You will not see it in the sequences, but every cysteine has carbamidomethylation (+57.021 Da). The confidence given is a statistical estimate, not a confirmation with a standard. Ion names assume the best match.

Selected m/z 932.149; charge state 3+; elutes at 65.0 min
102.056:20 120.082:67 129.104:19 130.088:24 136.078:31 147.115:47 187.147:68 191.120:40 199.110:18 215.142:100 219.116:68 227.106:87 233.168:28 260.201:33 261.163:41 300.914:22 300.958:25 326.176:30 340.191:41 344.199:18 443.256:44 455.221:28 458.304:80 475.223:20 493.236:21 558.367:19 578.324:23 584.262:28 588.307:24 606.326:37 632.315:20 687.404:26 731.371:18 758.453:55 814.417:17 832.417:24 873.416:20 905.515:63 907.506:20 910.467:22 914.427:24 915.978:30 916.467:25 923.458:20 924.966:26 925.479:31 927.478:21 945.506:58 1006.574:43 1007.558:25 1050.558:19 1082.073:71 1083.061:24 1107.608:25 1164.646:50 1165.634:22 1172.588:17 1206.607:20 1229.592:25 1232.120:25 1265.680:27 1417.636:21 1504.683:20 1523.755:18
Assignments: 147.12 [y1] | 458.30 [y4] | 910.47 [y16²⁺] | 1082.07 [y19²⁺] | 1232.12 [y22²⁺] | 219.12 [b2] | 632.32 [b6] | 129.10 [y1-H2O] | 130.09 [y1-NH3] | 191.12 [a2] | 344.20 [int(PFV)] | 687.40 [int(PFVVML)] | 102.06 [immonium E] | 120.08 [immonium F]
Putative peptide: AFIGNEPFVVMLGDDIM(+15.99)EDKVPLTK
Est. probability: 55%
Alternatives: AFIGNEPFVVM(+15.99)LGDDIMEDKVPLTK (30%)
Organism: Carnobacterium maltaromaticum | Neutral mass: 2793.425 Da
Probable second peptide in the scan: TLLDYPEIPEVEETGTTFAENALLK, charge 3, m/z 931.81; its peaks: 215.14 [b2] | 260.20 [y2] | 443.26 [b4] | 558.37 [y5] | 606.33 [b5] | 758.45 [y7] | 832.42 [b7] | 905.52 [y8] | 945.51 [b8] | 1006.57 [y9] | 1164.65 [y11]

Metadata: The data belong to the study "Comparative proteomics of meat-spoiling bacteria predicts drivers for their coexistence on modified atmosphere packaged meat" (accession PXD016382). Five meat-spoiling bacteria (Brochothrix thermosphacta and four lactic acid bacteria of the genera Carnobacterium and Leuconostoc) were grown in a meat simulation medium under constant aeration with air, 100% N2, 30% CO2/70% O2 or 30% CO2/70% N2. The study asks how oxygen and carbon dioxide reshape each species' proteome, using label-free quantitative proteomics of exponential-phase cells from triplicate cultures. Conditions of this sample: material: bacterial cells; medium: meat simulation medium; time: exponential growth phase. The digestion used trypsin. The mass spectrometer used was Q Exactive HF-X, with HCD as the fragmentation method.